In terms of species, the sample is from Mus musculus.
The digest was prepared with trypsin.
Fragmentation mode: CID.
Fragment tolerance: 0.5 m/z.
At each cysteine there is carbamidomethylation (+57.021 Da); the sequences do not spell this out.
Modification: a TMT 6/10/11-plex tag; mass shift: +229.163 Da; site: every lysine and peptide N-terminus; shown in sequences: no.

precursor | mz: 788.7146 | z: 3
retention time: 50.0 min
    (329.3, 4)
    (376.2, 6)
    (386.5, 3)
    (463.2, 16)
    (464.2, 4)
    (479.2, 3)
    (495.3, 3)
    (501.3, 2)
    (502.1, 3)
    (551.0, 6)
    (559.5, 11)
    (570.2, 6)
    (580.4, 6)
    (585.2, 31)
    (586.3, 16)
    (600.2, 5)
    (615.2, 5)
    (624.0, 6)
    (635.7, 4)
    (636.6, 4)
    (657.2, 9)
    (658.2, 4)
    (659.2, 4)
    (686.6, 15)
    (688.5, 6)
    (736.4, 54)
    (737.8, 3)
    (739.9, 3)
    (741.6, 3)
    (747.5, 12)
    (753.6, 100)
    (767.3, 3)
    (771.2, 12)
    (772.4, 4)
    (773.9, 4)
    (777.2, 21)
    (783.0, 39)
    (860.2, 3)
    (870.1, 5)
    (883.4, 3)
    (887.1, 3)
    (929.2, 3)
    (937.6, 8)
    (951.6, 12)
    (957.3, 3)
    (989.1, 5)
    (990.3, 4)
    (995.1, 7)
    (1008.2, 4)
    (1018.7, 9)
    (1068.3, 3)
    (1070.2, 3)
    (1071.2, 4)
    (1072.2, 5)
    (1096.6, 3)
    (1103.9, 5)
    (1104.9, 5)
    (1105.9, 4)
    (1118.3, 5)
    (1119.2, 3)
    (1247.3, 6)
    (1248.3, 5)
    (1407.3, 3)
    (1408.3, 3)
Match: VTAGTSNEEECWNGHSK (99%)
Modifications: only the fixed ones | Cleavages seen: 8 of 16 | Protein match: Glypican-6 (Gpc6, Q9R087) | Position in protein: 412-428
Peak annotations: y1 (376.2) | y2 (463.2) | y2 isotope (464.2) | y6(2+) (479.2) | b3 (501.3) | b9(2+) or y7(2+) (559.5) | y3 (600.2) | y4 (657.2) | y4 isotope (658.2) | y5 (771.2) | y5 isotope (772.4) | b15(2+) (951.6) | y6 (957.3) | y16(2+) (1018.7)